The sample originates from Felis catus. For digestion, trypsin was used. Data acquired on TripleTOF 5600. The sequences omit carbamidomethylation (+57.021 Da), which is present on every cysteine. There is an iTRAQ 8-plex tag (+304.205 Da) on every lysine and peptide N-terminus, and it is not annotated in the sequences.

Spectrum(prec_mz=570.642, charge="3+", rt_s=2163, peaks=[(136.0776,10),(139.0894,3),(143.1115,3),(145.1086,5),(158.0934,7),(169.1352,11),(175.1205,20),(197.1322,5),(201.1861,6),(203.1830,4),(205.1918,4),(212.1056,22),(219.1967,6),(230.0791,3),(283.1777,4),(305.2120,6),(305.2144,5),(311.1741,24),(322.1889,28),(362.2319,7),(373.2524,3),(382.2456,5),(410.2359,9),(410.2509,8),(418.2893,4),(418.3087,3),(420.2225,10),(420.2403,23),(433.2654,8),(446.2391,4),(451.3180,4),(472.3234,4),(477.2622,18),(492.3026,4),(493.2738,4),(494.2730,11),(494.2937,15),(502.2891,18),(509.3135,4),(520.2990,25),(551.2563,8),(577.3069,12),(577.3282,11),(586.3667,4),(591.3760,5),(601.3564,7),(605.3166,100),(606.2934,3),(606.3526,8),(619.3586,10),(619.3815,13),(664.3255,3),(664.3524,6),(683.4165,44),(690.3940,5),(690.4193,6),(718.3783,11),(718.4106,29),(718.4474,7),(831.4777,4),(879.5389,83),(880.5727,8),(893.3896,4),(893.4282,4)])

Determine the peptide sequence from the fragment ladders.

For the precursor at m/z 570.642 in charge state 3+, the neutral mass is 1708.904 Da.

Start at 19.018 (water plus a proton) and follow the y series from the C-terminus:
y1 175.1205: +156.1027 = R
y2 322.1889: +147.0684 = F
y? 551.2563: +229.0674 = possibly D + N (order not shown)
y? 664.3524: +113.0961 = L/I
y? 893.4282: +229.0758 = possibly D + N (order not shown)
MH+ exceeds the last y ion by 816.48, corresponding to a gap, left open

Beginning at a proton (1.007), read the b ions from the N-terminus:
b1 362.2319: +361.2246 = G with the terminal +304.21
b2 433.2654: +71.0335 = A
b3 520.2990: +87.0336 = S
b4 619.3815: +99.0825 = V
b5 718.4474: +99.0659 = V

Joining the ladders at b 718.4474 and y 893.4282: 99.04 = V

Result: GASVVV[gap 229.0758]L[gap 229.0674]FR, incomplete where a mass is shown. Each L may be isoleucine.

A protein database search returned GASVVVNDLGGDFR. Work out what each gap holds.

229.0758 Da is ND, whose residues add up to 229.070.
229.0674 Da is GGD, whose residues add up to 229.070.
Total: 1708.905 Da calculated, 1708.904 Da from the precursor.

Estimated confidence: 99%
Marked peaks: y2 = 322.1889; b3 = 520.2990; y1 = 175.1205; b3-H2O = 502.2891; b4 = 619.3815; y5 = 551.2563; b2 = 433.2654; y1-NH3 = 158.0934; b1 = 362.2319; b5 = 718.4474; b4-H2O = 601.3564; y6 = 664.3524; tag ion = 305.2144; a3 = 492.3026; y8 = 893.4282; int GGD = 230.0791